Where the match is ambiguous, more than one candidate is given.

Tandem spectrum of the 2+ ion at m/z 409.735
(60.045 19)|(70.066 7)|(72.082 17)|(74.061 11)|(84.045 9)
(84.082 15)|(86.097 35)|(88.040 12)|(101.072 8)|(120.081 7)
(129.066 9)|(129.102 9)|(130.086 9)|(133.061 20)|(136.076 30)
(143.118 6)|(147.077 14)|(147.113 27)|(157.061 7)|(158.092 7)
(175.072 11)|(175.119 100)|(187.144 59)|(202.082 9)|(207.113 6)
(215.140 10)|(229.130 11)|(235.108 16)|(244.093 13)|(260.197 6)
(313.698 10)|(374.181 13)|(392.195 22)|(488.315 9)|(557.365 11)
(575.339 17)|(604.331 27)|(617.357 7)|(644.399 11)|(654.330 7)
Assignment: SSSPLLSK
Confidence: likely, 75%
Next best: SSSSLPLK, unlikely, 10%
The evidence is split between these peptides.
Observed mass: 817.455 Da
Fragment annotation (first sequence): 86.097 -> imm(L/I), 147.113 -> y1, 60.045 -> a1, 84.082 -> imm(K-NH3), 147.077 -> a2, 244.093 -> b3-H2O, 557.365 -> y5, 175.072 -> b2, 644.399 -> y6, 313.698 -> y6-H2O 2+, 129.102 -> y1-H2O, 130.086 -> y1-NH3, 157.061 -> b2-H2O, 70.066 -> imm(P)

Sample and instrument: The specimen is from Saccharomyces cerevisiae. Digestion was done with trypsin. The fragmentation method was HCD, and the measurements were made on Q Exactive.